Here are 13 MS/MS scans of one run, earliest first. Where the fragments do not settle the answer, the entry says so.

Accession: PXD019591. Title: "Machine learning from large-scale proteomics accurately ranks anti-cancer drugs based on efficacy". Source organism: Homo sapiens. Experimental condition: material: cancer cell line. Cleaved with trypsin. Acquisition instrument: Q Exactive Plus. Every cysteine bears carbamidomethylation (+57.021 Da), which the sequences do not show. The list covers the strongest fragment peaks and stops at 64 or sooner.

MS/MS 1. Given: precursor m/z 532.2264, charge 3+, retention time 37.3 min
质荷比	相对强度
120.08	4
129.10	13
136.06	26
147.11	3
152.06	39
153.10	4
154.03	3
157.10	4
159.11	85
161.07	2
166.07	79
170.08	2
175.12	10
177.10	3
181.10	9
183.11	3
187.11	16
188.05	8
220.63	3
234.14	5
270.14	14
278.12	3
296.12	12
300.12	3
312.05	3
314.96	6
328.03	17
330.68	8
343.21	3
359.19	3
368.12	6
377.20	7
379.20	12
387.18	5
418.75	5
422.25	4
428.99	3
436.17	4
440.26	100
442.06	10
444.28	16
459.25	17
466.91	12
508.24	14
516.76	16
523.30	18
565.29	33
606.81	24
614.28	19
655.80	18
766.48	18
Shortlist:
1) SVT(ph)PDSLGHT(ph)PPAR: 0.98
Modified residues: phosphorylation on T3 and phosphorylation on T10; Backbone bonds with an ion: 6 of 13; Observed mass: 1593.657 Da; Residues the ladder does not order: S1-V2, P4-D5, S6-T10, P12-A13
Peak identities:
159.11	a2
175.12	y1
187.11	b2
220.63	y4^2
270.14	b3-H3PO4
300.12	PDS internal
330.68	y6-H3PO4^2
343.21	y3
359.19	y7-H3PO4^2
368.12	b3
422.25	y4-H2O
440.26	y4
459.25	y9-H3PO4^2
508.24	y9^2
516.76	y10-H3PO4^2
523.30	y5-H3PO4
565.29	y11-H3PO4^2
614.28	y11^2
655.80	y12-H3PO4^2

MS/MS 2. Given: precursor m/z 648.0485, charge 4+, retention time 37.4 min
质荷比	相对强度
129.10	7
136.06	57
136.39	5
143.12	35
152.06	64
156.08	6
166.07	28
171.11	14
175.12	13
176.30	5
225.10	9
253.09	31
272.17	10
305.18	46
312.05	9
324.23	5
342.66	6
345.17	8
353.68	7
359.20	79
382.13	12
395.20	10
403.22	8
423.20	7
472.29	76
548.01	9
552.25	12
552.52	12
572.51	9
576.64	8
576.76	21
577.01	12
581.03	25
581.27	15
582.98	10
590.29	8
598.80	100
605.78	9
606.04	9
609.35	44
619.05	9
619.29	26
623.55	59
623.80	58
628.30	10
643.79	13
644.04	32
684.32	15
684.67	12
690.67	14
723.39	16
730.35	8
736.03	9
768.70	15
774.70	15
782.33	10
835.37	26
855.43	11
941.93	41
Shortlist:
1) AVDHEETPVRYS(ph)SSEVNHLSPR: 0.30
2) AVDHEETPVRYSS(ph)SEVNHLSPR: 0.30
3) AVDHEETPVRYSSS(ph)EVNHLSPR: 0.30
4) AVDHEET(ph)PVRYSSSEVNHLSPR: 0.10
The fragments leave the site open.
Observed mass: 2588.165 Da
Peak identities (first sequence):
143.12	a2
171.11	b2
175.12	y1
225.10	DH-CO internal
253.09	DH internal
272.17	y2
305.18	y5^2
353.68	y6-NH3^2
359.20	y3
382.13	DHE internal
395.20	a4
403.22	y7-NH3^2
423.20	b4
472.29	y4
552.25	b5
576.76	y19^4
577.01	y19^4 13C
609.35	y5
623.55	p-H3PO4^4
623.80	p-H3PO4^4 13C
643.79	p-NH3^4
644.04	p-NH3^4 13C
723.39	y6
782.33	b7
835.37	b15-H3PO4^2
941.93	b17-H3PO4^2

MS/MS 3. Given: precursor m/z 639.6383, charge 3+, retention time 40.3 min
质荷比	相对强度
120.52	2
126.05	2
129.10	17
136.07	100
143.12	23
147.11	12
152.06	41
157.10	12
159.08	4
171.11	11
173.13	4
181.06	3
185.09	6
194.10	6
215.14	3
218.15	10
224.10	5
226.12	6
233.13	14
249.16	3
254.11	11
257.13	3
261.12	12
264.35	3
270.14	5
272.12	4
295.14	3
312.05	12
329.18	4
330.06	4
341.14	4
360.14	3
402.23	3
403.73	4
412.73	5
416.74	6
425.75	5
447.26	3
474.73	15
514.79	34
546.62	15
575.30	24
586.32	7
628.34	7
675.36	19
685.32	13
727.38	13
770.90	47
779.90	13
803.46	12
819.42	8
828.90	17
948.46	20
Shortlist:
1) YPSSISSS(ph)PQKDLTQAK: 0.60
2) YPSSISS(ph)SPQKDLTQAK: 0.20
3) YPSSIS(ph)SSPQKDLTQAK: 0.15
The fragments leave the site open.
Observed mass: 1915.893 Da
Peak identities (first sequence):
129.10	y1-H2O
147.11	y1
218.15	y2
233.13	a2
254.11	PSS-H2O internal
261.12	b2
272.12	PSS internal
329.18	y3-NH3
402.23	y7^2
447.26	y4
514.79	y9^2
675.36	y6
685.32	y12^2
779.90	y15-H3PO4^2
803.46	y7
828.90	y15^2

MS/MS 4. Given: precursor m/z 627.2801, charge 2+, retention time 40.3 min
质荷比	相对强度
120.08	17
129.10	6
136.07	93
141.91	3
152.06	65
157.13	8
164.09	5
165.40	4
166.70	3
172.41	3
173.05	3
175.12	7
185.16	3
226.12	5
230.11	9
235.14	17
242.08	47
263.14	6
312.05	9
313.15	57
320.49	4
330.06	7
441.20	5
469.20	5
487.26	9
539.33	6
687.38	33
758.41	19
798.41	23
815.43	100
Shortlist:
1) QPSGAES(ph)GTLAR: 0.75
2) QPSGAESGT(ph)LAR: 0.10
3) QPS(ph)GAESGTLAR: 0.05
The fragments leave the site open.
Observed mass: 1252.546 Da
Peak identities (first sequence):
175.12	y1
226.12	b2
313.15	b3
441.20	b5

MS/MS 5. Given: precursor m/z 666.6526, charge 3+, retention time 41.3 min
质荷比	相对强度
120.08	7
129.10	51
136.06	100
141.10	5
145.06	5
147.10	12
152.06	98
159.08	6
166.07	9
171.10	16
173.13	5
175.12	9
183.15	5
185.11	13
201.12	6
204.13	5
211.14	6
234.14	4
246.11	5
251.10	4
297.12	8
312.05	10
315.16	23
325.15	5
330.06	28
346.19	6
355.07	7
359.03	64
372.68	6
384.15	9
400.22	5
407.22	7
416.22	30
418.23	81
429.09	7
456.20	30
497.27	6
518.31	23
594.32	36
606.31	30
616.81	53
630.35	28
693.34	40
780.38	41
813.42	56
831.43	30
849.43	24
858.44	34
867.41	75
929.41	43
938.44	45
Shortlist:
1) KDAPIS(ph)PASIASSSSTPSSK: 0.98
Modified residues: phosphorylation on S6; Backbone bonds with an ion: 8 of 19; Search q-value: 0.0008; Observed mass: 1996.936 Da; Residues the ladder does not order: K1-A3, P4-I10, S15-T16, P17-S18, S19-K20
Peak identities:
129.10	y1-H2O
234.14	y2
246.11	ASS internal
315.16	b3
346.19	b7-H3PO4^2
400.22	y4-H2O
418.23	y4
594.32	b6-H3PO4
606.31	y6
693.34	y7
780.38	y8
849.43	b9-H3PO4
867.41	y9
929.41	b9-H2O
938.44	y10

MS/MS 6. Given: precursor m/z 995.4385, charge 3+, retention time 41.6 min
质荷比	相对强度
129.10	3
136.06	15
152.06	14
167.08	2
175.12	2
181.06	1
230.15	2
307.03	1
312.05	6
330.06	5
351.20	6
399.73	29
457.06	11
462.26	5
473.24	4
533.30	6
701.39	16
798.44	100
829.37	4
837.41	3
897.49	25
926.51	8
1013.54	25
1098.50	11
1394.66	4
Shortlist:
1) TKDQPDGSSLS(ph)PAQS(ph)PSQSQPPAASSLR: 0.55
2) TKDQPDGSS(ph)LSPAQS(ph)PSQSQPPAASSLR: 0.15
3) TKDQPDGSSLS(ph)PAQSPS(ph)QSQPPAASSLR: 0.10
4) none of these: 0.20
The fragments leave the site open.
Observed mass: 2983.294 Da
Peak identities (first sequence):
175.12	y1
230.15	b2
351.20	y7^2
399.73	y8^2
462.26	y4
473.24	b4
533.30	y5
701.39	y7
798.44	y8
829.37	b8
926.51	y9
1013.54	y10
1098.50	b11-H3PO4
1394.66	b14-H3PO4

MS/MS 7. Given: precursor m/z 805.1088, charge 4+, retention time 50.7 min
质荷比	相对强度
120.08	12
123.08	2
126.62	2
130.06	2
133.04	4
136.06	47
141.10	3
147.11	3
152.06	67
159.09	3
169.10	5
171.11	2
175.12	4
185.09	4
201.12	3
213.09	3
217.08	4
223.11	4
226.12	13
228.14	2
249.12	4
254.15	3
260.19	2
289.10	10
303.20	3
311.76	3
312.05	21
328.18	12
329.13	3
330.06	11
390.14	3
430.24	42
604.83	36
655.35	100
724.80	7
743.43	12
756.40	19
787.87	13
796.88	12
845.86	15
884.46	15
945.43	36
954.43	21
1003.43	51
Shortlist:
1) RAELGS(ph)WSSQEHLEWEPACQTPQPSAR: 0.35
2) RAELGSWS(ph)SQEHLEWEPACQTPQPSAR: 0.30
3) RAELGSWSS(ph)QEHLEWEPACQTPQPSAR: 0.25
The fragments leave the site open.
Observed mass: 3216.406 Da
Peak identities (first sequence):
133.04	imm. C(cam)
141.10	PA-CO internal
159.09	imm. W
169.10	PA internal
171.11	LG internal
175.12	y1
185.09	PS internal
226.12	PQ internal
228.14	b2
289.10	CQ internal
328.18	y6^2
329.13	PAC internal
390.14	CQT internal
430.24	y4
655.35	y6
724.80	b12^2
756.40	y7
796.88	b14-H3PO4^2
845.86	b14^2
884.46	y8
945.43	y16-NH3^2
954.43	y24^3
1003.43	b16^2

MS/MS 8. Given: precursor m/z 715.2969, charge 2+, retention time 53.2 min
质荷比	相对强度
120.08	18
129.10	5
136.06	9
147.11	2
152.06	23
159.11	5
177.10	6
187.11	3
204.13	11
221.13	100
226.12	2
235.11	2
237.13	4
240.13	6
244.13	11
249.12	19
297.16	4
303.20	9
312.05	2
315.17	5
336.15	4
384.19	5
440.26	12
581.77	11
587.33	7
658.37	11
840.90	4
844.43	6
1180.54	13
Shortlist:
1) KDAM(ox)Y(ph)GNFM(ox)LK: 0.90
Modified residues: oxidation on M4, phosphorylation on Y5 and oxidation on M9; Backbone bonds with an ion: 3 of 10; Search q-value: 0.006; Observed mass: 1428.579 Da; Residues the ladder does not order: K1-D2, M4-L10
Peak identities:
120.08	imm. F
129.10	y1-H2O
147.11	y1
226.12	b2-H2O
244.13	b2
297.16	b3-H2O
315.17	b3

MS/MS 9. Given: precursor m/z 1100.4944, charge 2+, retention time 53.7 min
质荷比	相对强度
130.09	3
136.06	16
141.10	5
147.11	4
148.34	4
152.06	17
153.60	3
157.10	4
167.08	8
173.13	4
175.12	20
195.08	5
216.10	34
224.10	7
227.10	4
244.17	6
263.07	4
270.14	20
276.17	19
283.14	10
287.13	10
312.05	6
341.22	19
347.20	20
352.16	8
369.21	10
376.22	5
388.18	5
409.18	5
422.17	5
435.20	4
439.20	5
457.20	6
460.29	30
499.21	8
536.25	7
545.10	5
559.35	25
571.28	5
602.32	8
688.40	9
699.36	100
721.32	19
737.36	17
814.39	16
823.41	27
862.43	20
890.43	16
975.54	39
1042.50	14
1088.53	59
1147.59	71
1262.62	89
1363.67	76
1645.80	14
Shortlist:
1) TVS(ph)VPSEGQFPEYPPEGATK: 0.50
2) T(ph)VSVPSEGQFPEYPPEGATK: 0.25
3) TVSVPS(ph)EGQFPEYPPEGATK: 0.15
The fragments leave the site open.
Observed mass: 2198.974 Da
Peak identities (first sequence):
130.09	y1-NH3
147.11	y1
173.13	a2
270.14	b3-H3PO4
369.21	b4-H3PO4
376.22	y4
536.25	y10-NH3^2
602.32	y6
699.36	y7
862.43	y8
1088.53	y10
1363.67	y12
Further peaks fit a co-eluting peptide: SQATS(ph)PGQTNGDSSLEVLATR (2+), giving y1 175.12, b2 216.10, y2 276.17, b3 287.13, y3 347.20, b4 388.18, y4 460.29, y5 559.35, y6 688.40, y11 1147.59

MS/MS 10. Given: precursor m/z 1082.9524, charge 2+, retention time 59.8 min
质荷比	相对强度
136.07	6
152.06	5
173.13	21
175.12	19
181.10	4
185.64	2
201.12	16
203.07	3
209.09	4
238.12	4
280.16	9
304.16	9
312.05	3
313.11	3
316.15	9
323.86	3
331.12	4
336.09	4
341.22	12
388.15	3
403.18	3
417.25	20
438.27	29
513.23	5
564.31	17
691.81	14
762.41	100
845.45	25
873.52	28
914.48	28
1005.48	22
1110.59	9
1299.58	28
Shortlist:
1) TVDSQGPT(ph)PVCT(ph)PTFLER: 0.85
2) TVDS(ph)QGPTPVCT(ph)PTFLER: 0.15
The fragments leave the site open.
Modified residues: phosphorylation on T8 and phosphorylation on T12; Backbone bonds with an ion: 8 of 17; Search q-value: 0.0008; Observed mass: 2163.890 Da; Residues the ladder does not order: T1-V2, S4-T8, P9-T12, P13-T14
Peak identities (first sequence):
173.13	a2
175.12	y1
201.12	b2
203.07	DS internal
304.16	y2
313.11	DSQ-H2O internal
316.15	b3
331.12	DSQ internal
336.09	GPT(ph) internal
388.15	DSQG internal
417.25	y3
513.23	b5-H2O
564.31	y4
691.81	y11-H3PO4^2
762.41	y6
845.45	y7-H3PO4
1005.48	y8-H3PO4
1299.58	y10

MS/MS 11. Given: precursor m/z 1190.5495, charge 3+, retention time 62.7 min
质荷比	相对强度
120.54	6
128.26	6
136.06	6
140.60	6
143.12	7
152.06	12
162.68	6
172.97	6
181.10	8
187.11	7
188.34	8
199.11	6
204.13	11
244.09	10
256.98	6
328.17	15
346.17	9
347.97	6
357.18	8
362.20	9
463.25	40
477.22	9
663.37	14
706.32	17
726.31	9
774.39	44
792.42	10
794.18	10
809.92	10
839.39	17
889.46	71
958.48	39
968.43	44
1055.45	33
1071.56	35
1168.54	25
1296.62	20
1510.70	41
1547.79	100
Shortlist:
1) GISEDSHLESLQDVGQSAAPTFMIS(ph)PETVTGTGK: 0.99
Modified residues: phosphorylation on S25; Backbone bonds with an ion: 14 of 33; Observed mass: 3568.627 Da; Residues the ladder does not order: G1-H7, G15-S25, T28-V29, G31-T32, G33-K34
Peak identities:
143.12	a2
181.10	PT-H2O internal
187.11	y2-NH3
199.11	PT internal
204.13	y2
244.09	QD internal
357.18	LQD internal
362.20	y4
463.25	y5
477.22	PTFM internal
663.37	y7
706.32	b13^2
726.31	b7
774.39	y8-H2O
792.42	y8
809.92	y16-H3PO4^2
839.39	b8
889.46	y9
958.48	y10-H3PO4
968.43	b9
1055.45	b10
1071.56	y11-H3PO4
1168.54	b11
1296.62	b12
1510.70	b14
1547.79	y15-H3PO4

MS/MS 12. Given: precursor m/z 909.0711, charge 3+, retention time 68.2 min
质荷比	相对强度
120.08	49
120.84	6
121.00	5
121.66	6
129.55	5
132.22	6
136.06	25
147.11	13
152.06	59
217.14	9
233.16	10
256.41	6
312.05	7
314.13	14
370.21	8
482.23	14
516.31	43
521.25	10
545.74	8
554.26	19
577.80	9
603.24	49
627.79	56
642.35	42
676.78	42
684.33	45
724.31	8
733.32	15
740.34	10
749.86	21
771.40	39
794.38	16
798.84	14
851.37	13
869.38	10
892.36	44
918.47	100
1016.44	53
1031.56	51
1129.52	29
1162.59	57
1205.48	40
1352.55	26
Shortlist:
1) SGS(ph)PRPTEPTDFLMLFEGS(ph)PSGKK: 0.65
2) S(ph)GSPRPTEPTDFLMLFEGS(ph)PSGKK: 0.15
3) SGSPRPT(ph)EPTDFLMLFEGS(ph)PSGKK: 0.10
The fragments leave the site open.
Observed mass: 2724.191 Da
Peak identities (first sequence):
120.08	imm. F
147.11	y1
314.13	PTD internal
370.21	PSGK internal
516.31	y5
554.26	b11-H3PO4^2
603.24	b11^2
627.79	b12-H3PO4^2
642.35	y7-H3PO4
676.78	b12^2
684.33	b13-H3PO4^2
724.31	b13-H2O^2
733.32	b13^2
740.34	y7
749.86	b14-H3PO4^2
771.40	y8-H3PO4
794.38	b8-H3PO4
798.84	b14^2
851.37	y8-H2O
869.38	y8
892.36	b8
918.47	y9-H3PO4
1016.44	y9
1031.56	y10-H3PO4
1129.52	y10
1162.59	y11-H3PO4
1205.48	b11
1352.55	b12

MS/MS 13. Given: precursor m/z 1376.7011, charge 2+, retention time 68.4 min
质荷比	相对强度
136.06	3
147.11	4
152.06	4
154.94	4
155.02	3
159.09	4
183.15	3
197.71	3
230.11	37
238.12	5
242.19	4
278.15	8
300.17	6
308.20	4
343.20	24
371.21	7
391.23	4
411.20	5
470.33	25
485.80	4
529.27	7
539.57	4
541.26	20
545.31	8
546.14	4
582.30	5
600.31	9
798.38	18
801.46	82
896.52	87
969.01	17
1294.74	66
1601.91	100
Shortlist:
1) TQLWASEPGT(ph)PPLPTSLPSQNPILK: 0.80
2) TQLWAS(ph)EPGTPPLPTSLPSQNPILK: 0.05
The fragments leave the site open.
Observed mass: 2751.388 Da
Peak identities (first sequence):
147.11	y1
159.09	imm. W
230.11	b2
242.19	y2-H2O
300.17	LW internal
308.20	PPL internal
343.20	b3
371.21	LWA internal
470.33	y4
529.27	b4
582.30	b5-H2O
600.31	b5
798.38	b7-H2O
801.46	y15^2
896.52	y8
969.01	y18^2
1294.74	y12
1601.91	y15